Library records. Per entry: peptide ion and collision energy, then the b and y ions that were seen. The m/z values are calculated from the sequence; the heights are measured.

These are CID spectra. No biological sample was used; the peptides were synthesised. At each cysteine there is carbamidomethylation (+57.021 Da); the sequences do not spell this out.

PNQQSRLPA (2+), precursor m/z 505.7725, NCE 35
824.437  100 "b7+",
461.249  77 "b8++",
187.108  71 "y2+",
799.442  50 "y7+",
671.383  48 "y6+",
543.325  44 "y5+",
412.722  39 "b7++",
212.103  29 "b2+",
711.353  28 "b6+",
340.162  27 "b3+",
456.293  18 "y4+",
300.192  16 "y3+",
468.220  15 "b4+",
913.485  15 "y8+",
457.246  14 "y8++",
356.180  7 "b6++",
228.650  3 "y4++",
555.252  3 "b5+",
400.225  1 "y7++"

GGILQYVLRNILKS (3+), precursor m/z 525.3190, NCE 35
673.911  100 "y11++",
617.369  92 "y10++",
500.801  39 "b9++",
469.277  37 "b5+",
553.340  30 "y9++",
614.364  30 "b11++",
347.229  23 "y3+",
734.954  18 "b13++",
228.134  17 "b3+",
670.906  17 "b12++",
574.356  14 "y5+",
730.457  14 "y6+",
557.822  13 "b10++",
341.218  11 "b4+",
460.313  8 "y4+",
365.732  4 "y6++",
471.808  4 "y8++",
731.409  4 "b7+",
234.145  3 "y2+",
1340.805  3 "b12+",
844.493  1 "b8+"

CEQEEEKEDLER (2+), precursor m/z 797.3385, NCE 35
789.410  100 "y6+",
417.246  46 "y3+",
1047.495  45 "y8+",
1177.431  45 "b9+",
661.315  43 "y5+",
918.453  38 "y7+",
532.273  35 "y4+",
1176.538  27 "y9+",
418.139  22 "b3+",
652.802  20 "y10++",
547.182  12 "b4+",
1304.596  12 "y10+",
290.081  11 "b2+",
676.224  11 "b5+",
1062.404  11 "b8+",
1419.558  9 "b11+",
304.162  5 "y2+",
805.267  5 "b6+",
717.323  4 "y11++",
531.706  3 "b8++",
588.773  3 "y9++",
933.362  3 "b7+",
1290.515  3 "b10+",
524.251  1 "y8++"

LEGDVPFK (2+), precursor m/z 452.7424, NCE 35
662.351  100 "y6+",
243.134  33 "b2+",
791.393  10 "y7+",
391.234  7 "y3+",
490.302  7 "y4+",
415.182  3 "b4+",
514.251  3 "b5+",
605.329  2 "y5+",
300.155  1 "b3+"

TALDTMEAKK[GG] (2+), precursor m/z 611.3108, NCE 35
525.268  100 "y8++",
589.330  72 "y4+",
936.445  70 "y7+",
821.419  46 "y6+",
720.371  41 "y5+",
460.288  40 "y3+",
1049.530  27 "y8+",
502.251  24 "b5+",
389.251  21 "y2+",
401.203  21 "b4+",
762.334  21 "b7+",
633.291  14 "b6+",
286.176  13 "b3+",
560.787  11 "y9++",
468.726  8 "y7++",
961.466  8 "b9+",
411.213  7 "y6++",
833.371  6 "b8+",
261.156  5 "y1+",
173.092  2 "b2+"

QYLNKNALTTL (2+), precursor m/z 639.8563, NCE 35
574.309  100 "b10++",
1046.563  81 "b9+",
945.515  69 "b8+",
233.150  62 "y2+",
334.197  50 "y3+",
523.785  38 "b9++",
874.499  38 "y8+",
987.583  38 "y9+",
405.213  19 "b3+",
518.318  19 "y5+",
760.456  19 "y7+",
832.431  19 "b7+",
292.129  12 "b2+",
447.281  12 "y4+",
494.295  6 "y9++",
519.256  6 "b4+"